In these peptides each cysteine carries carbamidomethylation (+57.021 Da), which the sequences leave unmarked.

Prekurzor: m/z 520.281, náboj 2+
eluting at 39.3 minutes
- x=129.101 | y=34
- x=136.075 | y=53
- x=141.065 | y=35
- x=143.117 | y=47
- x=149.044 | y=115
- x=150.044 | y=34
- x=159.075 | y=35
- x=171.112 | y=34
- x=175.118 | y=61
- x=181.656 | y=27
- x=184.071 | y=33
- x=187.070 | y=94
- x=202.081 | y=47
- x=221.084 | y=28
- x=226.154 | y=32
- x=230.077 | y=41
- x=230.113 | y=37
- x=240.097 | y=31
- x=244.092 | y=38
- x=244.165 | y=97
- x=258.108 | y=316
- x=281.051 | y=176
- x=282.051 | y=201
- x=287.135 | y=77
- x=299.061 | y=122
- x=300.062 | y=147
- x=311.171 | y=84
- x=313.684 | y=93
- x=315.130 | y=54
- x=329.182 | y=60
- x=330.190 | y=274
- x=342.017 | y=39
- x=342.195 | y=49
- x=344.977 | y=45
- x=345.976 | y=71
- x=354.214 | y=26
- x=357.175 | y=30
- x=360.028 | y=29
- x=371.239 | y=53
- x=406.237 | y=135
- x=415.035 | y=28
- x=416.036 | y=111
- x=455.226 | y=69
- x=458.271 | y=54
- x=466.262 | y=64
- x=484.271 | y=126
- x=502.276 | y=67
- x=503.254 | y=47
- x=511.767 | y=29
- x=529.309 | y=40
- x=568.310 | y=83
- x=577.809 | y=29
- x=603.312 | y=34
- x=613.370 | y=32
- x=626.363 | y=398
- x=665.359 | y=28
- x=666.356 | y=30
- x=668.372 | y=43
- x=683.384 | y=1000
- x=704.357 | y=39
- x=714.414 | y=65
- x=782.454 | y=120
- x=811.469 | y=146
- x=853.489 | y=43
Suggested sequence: ADAVGPASPVR
Posterior probability: 0.99
Calculated monoisotopic mass: 1038.5458 Da
Matched intensity: 47%
Cleavages seen: 8 of 10
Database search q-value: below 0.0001
Protein's organism: Mycobacterium tuberculosis
Precursor neutral mass: 1038.547 Da
Order not fixed by the main ion series: A1-D2, P9-V10
Peak assignments: {"internal AV-CO": 143.117, "a2": 159.075, "internal AV": 171.112, "y1": 175.118, "b2": 187.070, "a3": 230.113, "b3-H2O": 240.097, "b3": 258.108, "y6²⁺": 313.684, "a4": 329.182, "y7²⁺": 342.195, "y3-NH3": 354.214, "b4": 357.175, "y3": 371.239, "y4": 458.271, "precursor-NH3²⁺": 511.767, "y5": 529.309, "y6": 626.363, "y7-NH3": 666.356, "y7": 683.384, "y8": 782.454, "y9": 853.489}

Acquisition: Origin (species): Mycobacterium tuberculosis H37Rv. Proteolytic enzyme: trypsin. MS/MS acquired on Orbitrap Eclipse.